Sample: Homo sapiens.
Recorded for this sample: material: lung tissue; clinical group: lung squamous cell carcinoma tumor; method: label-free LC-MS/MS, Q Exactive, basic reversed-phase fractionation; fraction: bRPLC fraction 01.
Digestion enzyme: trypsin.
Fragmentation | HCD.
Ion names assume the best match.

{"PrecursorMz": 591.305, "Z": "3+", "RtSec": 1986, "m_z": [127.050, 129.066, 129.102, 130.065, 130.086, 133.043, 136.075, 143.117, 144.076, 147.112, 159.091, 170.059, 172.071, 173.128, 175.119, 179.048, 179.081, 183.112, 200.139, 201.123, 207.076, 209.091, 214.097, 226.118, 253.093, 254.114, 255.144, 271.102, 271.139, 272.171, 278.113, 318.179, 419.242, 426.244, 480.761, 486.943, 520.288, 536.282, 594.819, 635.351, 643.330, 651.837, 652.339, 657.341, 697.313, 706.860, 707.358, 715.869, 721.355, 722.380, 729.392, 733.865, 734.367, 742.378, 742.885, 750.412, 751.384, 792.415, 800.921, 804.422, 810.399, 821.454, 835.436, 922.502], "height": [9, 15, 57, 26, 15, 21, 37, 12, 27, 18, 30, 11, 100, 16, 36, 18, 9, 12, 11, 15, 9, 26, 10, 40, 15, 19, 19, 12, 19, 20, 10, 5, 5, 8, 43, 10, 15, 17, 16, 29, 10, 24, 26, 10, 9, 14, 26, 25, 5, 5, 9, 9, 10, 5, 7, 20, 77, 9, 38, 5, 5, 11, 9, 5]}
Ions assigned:
mz,ion
175.12,y1
272.17,y2
419.24,y3
520.29,y4
657.34,y5
804.42,y6
480.76,y7^2+
594.82,y9^2+
651.84,y10^2+
715.87,y11^2+
751.38,y12^2+
800.92,y13^2+
172.07,b1
271.14,b2
255.14,y2-17
643.33,y10-17^2+
706.86,y11-18^2+
707.36,y11-17^2+
742.38,y12-18^2+
792.42,y13-17^2+
254.11,b2-17
144.08,a1
652.34,y10^2+ isotope
742.89,y12-18^2+ isotope
First choice: [+43.0058]-QVAQNLDRFHTFPR - confident, 99%
PTMs: carbamylation on the N-terminus
Formula: C78H118N26O22
Theoretical neutral mass: 1770.8914 Da
Bonds covered: 12 of 13
Taxon: Homo sapiens